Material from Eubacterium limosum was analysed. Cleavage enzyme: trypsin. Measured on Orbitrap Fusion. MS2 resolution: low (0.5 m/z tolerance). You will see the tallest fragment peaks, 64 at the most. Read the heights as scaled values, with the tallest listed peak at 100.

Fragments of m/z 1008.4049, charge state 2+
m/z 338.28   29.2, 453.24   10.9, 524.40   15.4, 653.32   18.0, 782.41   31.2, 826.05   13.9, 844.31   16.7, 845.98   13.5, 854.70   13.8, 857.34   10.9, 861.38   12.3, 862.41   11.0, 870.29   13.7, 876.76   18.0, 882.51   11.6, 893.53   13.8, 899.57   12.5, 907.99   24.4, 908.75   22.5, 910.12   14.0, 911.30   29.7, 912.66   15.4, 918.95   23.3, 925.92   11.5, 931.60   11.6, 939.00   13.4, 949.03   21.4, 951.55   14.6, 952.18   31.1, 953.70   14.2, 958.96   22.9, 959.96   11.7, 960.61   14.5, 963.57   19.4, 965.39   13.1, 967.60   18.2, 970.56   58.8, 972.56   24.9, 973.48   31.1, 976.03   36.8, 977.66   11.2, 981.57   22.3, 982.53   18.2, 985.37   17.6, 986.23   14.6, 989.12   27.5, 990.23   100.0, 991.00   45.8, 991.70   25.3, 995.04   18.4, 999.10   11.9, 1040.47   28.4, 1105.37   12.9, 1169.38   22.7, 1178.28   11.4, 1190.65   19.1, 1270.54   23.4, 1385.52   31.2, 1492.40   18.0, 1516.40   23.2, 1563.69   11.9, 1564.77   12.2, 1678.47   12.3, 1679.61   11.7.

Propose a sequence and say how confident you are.
AELGEMDTEEEEEADYR (prob. 0.99)

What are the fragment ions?
338.28 y2 | 453.24 y3 | 524.40 y4 | 653.32 y5 | 782.41 y6 | 911.30 y7 | 1040.47 y8 | 1169.38 y9 | 1270.54 y10 | 1385.52 y11 | 1516.40 y12 | 1105.37 b10 | 1492.40 b13 | 1563.69 b14 | 1678.47 b15 | 1564.77 b14 isotope | 1679.61 b15 isotope

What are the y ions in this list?
y2, y3, y4, y5, y6, y7, y8, y9, y10, y11 and y12.

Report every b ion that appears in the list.
b10, b13, b14 and b15.

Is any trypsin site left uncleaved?
No site was missed.

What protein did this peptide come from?
Lon protease (lon, A0AAC9W4H8), residues 236 to 252.